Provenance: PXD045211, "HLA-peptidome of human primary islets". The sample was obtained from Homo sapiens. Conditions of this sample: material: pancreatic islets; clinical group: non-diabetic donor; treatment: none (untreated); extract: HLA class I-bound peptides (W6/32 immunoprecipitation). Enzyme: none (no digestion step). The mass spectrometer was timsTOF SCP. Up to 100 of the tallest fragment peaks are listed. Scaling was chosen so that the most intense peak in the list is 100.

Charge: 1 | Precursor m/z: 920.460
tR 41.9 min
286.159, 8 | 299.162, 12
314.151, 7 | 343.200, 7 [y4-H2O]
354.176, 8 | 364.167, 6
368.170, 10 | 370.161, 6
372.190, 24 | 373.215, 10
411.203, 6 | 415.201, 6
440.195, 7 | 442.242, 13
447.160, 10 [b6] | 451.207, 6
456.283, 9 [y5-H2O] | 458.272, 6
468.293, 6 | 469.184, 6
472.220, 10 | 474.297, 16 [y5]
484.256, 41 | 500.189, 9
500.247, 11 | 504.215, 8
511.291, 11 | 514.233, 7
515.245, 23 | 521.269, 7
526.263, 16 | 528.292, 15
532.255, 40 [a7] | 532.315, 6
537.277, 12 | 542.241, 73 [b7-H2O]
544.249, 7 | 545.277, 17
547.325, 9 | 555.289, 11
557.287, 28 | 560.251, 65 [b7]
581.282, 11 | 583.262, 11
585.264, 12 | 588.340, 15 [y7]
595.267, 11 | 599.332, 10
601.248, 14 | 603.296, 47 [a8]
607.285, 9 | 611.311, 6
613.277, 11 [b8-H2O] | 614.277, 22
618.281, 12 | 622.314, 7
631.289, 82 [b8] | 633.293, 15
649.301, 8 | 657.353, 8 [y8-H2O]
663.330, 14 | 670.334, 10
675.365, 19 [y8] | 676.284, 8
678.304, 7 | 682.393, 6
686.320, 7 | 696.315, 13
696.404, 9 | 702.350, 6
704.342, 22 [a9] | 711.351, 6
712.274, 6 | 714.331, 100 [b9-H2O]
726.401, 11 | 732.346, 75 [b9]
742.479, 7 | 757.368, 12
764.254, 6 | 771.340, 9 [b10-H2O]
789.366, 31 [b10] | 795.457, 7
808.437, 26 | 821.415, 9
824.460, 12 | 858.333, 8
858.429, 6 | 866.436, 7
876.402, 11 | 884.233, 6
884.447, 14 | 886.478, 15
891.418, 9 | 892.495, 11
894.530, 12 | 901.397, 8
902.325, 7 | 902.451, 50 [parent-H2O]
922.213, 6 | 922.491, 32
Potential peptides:
1. GMGSGGLATGI | 0.99
Monoisotopic mass: 919.4433 Da
Intensity explained: 44%
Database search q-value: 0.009
Source protein: Keratin, type I cytoskeletal 18 (KRT18, P05783)
Precursor neutral mass: 919.453 Da
Order taken from the database: G1-G3